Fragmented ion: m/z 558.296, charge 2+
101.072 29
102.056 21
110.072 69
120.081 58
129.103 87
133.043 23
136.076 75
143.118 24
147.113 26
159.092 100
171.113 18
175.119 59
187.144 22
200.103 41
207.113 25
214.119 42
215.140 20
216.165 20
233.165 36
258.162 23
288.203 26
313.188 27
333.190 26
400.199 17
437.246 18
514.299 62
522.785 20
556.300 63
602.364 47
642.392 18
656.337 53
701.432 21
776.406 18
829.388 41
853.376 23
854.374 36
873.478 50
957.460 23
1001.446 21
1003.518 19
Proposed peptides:
1) AQLFPAEPSR (confidence 98%)
Mods: none
Formula: C50H78N14O15
Theoretical neutral mass: 1114.5771 Da
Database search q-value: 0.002
From protein: T-box transcription factor TBX3 (Tbx3, P70324)
Species: Mus musculus
Observed mass: 1114.577 Da
Residues the ladder does not order: A1-Q2, P5-S9
Ions assigned: 101.072 [imm. Q] | 102.056 [imm. E] | 120.081 [imm. F] | 175.119 [y1] | 200.103 [b2] | 313.188 [b3] | 656.337 [y6]

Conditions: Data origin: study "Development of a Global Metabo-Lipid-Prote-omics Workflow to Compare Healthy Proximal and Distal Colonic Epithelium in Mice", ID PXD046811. The analysed material came from Mus musculus. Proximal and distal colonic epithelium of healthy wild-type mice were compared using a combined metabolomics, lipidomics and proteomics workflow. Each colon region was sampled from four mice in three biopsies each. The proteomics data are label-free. Sample details: genotype: wild type; health: healthy. Protease: trypsin. How were the spectra acquired? On Q Exactive HF-X, using HCD.